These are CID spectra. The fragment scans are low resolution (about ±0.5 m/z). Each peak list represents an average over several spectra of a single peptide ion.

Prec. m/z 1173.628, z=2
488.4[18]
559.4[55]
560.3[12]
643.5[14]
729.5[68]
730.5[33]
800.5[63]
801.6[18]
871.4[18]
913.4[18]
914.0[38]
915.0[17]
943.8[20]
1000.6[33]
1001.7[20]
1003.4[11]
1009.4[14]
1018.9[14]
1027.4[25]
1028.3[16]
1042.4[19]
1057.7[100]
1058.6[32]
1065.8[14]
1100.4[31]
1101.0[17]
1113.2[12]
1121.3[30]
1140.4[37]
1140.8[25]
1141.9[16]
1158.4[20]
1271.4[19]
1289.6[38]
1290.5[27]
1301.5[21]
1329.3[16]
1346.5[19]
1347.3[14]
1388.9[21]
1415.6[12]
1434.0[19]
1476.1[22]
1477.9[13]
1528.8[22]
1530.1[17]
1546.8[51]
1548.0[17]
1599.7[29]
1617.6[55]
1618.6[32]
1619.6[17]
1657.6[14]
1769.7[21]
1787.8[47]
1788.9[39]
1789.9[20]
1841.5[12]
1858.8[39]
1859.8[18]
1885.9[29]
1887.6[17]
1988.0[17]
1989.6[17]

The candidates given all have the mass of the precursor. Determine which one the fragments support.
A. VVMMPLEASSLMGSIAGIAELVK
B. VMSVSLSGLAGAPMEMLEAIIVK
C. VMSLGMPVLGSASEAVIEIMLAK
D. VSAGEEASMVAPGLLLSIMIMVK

It's A: VVMMPLEASSLMGSIAGIAELVK.

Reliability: 99%
Peaks accounted for: {"1057.7": "y11", "729.5": "y7", "800.5": "y8 or b7", "1617.6": "b16", "559.4": "y5", "1546.8": "y16 or b15", "1787.8": "b18", "1858.8": "b19", "1289.6": "b12", "730.5": "y7 iso1", "1000.6": "y10", "1618.6": "b16 iso1", "1058.6": "y11 iso1", "1885.9": "y19", "1599.7": "b16-H2O", "1290.5": "b12 iso1", "1027.4": "b10-H2O", "1528.8": "b15-H2O or y16-H2O", "1388.9": "y14", "1158.4": "b11", "943.8": "y19++", "1001.7": "y10 iso1", "1346.5": "b13", "913.4": "y9", "1859.8": "b19 iso1", "871.4": "b8", "488.4": "y4", "1988.0": "b20", "1028.3": "b10-H2O iso1", "1009.4": "y20++", "643.5": "a6", "1065.8": "y21-H2O++", "1347.3": "b13 iso1", "1415.6": "b14-H2O", "560.3": "y5 iso1"}